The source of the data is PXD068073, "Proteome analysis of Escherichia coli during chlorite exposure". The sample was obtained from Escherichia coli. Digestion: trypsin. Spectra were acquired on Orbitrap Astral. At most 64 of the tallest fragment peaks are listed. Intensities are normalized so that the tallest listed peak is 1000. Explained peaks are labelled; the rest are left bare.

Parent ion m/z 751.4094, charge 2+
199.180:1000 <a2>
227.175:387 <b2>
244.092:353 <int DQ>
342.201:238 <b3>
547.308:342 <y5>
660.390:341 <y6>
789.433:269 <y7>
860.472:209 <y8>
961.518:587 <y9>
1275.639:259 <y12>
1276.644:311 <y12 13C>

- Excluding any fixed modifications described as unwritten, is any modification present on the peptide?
  Negative.

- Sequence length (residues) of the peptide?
  Peptide length = 14 residues.

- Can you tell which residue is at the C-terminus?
  Lysine, i.e. K.

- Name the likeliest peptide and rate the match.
  * LIDQATAEIVETAK (0.99)